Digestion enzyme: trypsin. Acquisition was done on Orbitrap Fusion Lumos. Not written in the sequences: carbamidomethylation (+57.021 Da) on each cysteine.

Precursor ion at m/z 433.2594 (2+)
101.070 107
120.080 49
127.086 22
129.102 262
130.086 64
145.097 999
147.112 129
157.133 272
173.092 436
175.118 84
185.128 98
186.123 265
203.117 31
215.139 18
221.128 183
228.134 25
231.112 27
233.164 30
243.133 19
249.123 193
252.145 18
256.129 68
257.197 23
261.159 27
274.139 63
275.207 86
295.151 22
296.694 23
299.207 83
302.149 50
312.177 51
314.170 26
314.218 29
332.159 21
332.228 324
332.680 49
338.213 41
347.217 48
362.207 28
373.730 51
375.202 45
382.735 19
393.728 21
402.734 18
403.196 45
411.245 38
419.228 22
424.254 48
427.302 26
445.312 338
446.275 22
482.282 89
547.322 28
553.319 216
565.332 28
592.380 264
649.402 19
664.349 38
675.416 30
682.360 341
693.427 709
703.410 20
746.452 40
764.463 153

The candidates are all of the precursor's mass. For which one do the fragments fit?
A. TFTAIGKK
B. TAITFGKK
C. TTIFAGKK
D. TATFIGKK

Candidate D.

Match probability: 99%
Peak labels: 120.080 imm F, 129.102 y1-H2O, 130.086 y1-NH3, 145.097 a2, 147.112 y1, 173.092 b2, 186.123 internal-GK, 221.128 internal-TF-CO, 231.112 internal-TF-H2O, 233.164 internal-FI-CO, 249.123 internal-TF, 256.129 b3-H2O, 257.197 y2-H2O, 261.159 internal-FI, 274.139 b3, 275.207 y2, 296.694 y5^2, 299.207 internal-IGK, 314.218 y3-H2O, 332.228 y3, 338.213 y6-H2O^2, 347.217 y6^2, 362.207 internal-TFI, 373.730 y7-H2O^2, 382.735 y7^2, 403.196 b4-H2O, 419.228 internal-TFIG, 424.254 prec-H2O^2, 427.302 y4-H2O, 445.312 y4, 446.275 internal-FIGK, 592.380 y5, 675.416 y6-H2O, 693.427 y6, 746.452 y7-H2O, 764.463 y7
Probable second peptide in the scan: ALEAAVHR [z=2] - 175.118 y1, 185.128 b2, 312.177 y2, 314.170 b3, 411.245 y3, 482.282 y4, 553.319 y5, 682.360 y6